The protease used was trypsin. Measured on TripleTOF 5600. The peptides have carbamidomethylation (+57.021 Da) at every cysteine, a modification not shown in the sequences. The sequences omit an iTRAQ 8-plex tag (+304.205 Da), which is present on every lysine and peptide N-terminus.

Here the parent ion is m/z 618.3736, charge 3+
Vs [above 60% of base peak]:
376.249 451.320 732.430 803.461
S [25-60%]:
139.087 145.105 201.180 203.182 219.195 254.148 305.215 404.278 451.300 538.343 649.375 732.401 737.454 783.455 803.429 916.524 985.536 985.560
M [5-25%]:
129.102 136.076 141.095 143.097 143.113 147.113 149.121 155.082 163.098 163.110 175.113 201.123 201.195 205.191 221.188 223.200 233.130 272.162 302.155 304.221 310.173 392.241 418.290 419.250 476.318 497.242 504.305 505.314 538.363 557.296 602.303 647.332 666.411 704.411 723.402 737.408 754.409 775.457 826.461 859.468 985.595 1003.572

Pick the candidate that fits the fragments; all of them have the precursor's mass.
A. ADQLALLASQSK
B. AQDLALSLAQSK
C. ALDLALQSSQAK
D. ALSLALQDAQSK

Best fit: B

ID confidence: good
Peak annotations: y1 at 451.320, y2 at 538.343, y3 at 666.411, y4 at 737.454, b1 at 376.249, b2 at 504.305, b4 at 732.430, b5 at 803.461, b6 at 916.524, b7 at 1003.572, y3-NH3 at 649.375, b3-NH3 at 602.303, b7-H2O at 985.560, a2 at 476.318, a5 at 775.457, ALS-H2O internal at 254.148, ALS internal at 272.162, intact tag at 305.215